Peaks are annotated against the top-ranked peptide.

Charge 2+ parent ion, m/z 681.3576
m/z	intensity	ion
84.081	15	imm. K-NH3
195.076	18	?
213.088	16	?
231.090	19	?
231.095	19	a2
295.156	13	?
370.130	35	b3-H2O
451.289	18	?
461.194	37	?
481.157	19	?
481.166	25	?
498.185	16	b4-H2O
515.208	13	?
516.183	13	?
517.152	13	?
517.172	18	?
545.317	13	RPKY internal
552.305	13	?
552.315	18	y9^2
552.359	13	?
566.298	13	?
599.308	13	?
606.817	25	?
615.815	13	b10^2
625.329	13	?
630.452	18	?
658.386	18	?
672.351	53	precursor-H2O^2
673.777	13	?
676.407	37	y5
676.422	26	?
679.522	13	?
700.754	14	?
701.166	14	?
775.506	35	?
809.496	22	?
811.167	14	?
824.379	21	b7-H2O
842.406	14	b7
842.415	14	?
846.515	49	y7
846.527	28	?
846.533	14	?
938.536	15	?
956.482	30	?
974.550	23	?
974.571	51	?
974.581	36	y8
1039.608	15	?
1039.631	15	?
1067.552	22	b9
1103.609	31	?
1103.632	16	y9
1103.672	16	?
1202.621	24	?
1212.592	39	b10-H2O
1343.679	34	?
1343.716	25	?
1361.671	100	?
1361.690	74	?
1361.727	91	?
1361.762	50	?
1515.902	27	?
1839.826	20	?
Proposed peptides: {"EEEQAVRPKYL": "99%"}
Mods: none; Theoretical neutral mass: 1360.6987 Da; Mass error: +1.4 ppm; Protein: G2/mitotic-specific cyclin-B1 (CCNB1, P14635); Residues: 182-192; Species: Homo sapiens; Observed mass: 1360.701 Da; Stretches of unproven order: A5-V6, P8-K9

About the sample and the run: Derived from Homo sapiens. Recorded for this sample: strain: LCL 721.220; material: B-lymphoblast cell line; genotype: HLA-B*44:05 with tapasin; extract: MHC class I immunoaffinity purified peptides, acid eluted; fraction: 2. The spectra come from peptides that were not subjected to protease digestion. The instrument in this experiment was TripleTOF 5600.